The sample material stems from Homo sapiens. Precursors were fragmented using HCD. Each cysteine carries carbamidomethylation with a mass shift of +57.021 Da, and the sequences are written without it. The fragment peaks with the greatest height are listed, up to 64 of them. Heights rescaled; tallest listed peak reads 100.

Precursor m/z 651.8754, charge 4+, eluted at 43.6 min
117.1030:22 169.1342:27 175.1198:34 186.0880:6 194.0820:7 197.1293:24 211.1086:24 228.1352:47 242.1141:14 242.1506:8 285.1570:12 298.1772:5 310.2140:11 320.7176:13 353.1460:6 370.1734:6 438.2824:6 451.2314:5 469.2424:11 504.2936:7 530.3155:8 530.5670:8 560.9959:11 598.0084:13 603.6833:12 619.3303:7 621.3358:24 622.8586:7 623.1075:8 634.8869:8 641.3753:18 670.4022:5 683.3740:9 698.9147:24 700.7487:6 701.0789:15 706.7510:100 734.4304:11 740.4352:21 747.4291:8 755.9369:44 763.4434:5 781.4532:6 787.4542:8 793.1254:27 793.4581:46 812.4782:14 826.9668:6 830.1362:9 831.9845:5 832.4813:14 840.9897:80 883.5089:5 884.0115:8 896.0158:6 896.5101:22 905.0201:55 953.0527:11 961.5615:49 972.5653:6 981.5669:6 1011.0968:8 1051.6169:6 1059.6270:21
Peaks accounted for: 706.7510 (y19+++), 840.9897 (y15++), 905.0201 (y16++), 961.5615 (y17++), 228.1352 (b2), 793.4581 (y22+++ M+1), 755.9369 (y13++), 175.1198 (y1), 793.1254 (y22+++), 169.1342 (int. PV-CO), 197.1293 (int. PV), 211.1086 (b2-NH3), 698.9147 (y12++), 896.5101 (y16-NH3++), 1059.6270 (y19++), 740.4352 (y20+++), 641.3753 (y17+++), 832.4813 (y15-NH3++), 812.4782 (y14++), 320.7176 (y5++), 603.6833 (y16+++), 285.1570 (b3), 310.2140 (int. PVL), 560.9959 (y15+++), 953.0527 (y17-NH3++), 469.2424 (b5-H2O), 683.3740 (b7), 1011.0968 (y18++), 747.4291 (y13-NH3++), 242.1506 (int. LQ), 634.8869 (y10++), 504.2936 (y13+++), 896.0158 (y16-H2O++), 186.0880 (int. QG), 831.9845 (y15-H2O++), 298.1772 (int. TPV), 670.4022 (y11++)
Top candidate: VQGTTPVLQGLNGAVFRPEVPLRR (0.99)
Mods: none; Formula: C116H194N36O32; Calculated mass: 2603.4660 Da; Error: +2.5 ppm; Matched intensity: 78%; Bond coverage: 15 of 23; Source protein: D-3-phosphoglycerate dehydrogenase (PHGDH, O43175); Residues: 438-461; Organism: Homo sapiens; Precursor neutral mass: 2603.472 Da; Order not shown by the fragments: V1-Q2, V15-E19, V20-R23